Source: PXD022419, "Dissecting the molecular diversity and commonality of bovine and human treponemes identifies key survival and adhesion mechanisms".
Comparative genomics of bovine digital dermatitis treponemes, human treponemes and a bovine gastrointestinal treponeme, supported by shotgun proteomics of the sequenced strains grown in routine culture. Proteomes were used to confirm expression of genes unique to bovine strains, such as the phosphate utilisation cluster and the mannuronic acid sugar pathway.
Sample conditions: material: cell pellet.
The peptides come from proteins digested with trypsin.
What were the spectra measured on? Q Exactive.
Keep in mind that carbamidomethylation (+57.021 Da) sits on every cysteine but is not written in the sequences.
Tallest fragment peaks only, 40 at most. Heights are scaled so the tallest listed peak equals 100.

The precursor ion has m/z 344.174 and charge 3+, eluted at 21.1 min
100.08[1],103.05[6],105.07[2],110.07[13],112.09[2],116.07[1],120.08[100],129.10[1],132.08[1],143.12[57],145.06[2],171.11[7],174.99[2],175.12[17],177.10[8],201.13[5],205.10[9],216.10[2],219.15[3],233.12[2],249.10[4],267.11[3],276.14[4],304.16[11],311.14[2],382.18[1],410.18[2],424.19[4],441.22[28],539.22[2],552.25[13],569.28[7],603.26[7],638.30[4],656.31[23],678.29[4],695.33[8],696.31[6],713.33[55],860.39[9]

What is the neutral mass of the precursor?
Neutral mass: 1029.500 Da; formula: (m/z − 1.00728) × 3.

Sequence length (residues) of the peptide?
Length: 9 residues.

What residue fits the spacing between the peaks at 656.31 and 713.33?
The residue matching the gap of 57.02 is glycine (G), residue mass 57.02.

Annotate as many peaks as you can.
y1 +R = 175.12; y2 +E = 304.16; y3 +H = 441.22; y4 +Q = 569.28; y5 +S = 656.31; y6 +G = 713.33; b2 +AV = 171.11; y3-NH3 = 424.19; y4-NH3 = 552.25; y4-H2O++ = 276.14; y5-H2O = 638.30; y6-H2O = 695.33; y6-NH3 = 696.31; a2 = 143.12; internal GS = 145.06; internal FG-CO = 177.10; internal FG = 205.10; internal SQ = 216.10; internal HE-H2O = 249.10; internal HE = 267.11; internal GSQH = 410.18; imm(H) = 110.07; imm(R-NH3) = 112.09; imm(F) = 120.08

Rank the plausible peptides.
- AVFGSQHER (prob. 0.99)

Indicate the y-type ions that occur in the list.
y1, y2, y3, y4, y5 and y6.

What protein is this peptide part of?
Protein translocase subunit SecA (secA, A0AA87NRB2, Treponema medium), residues 9 to 17.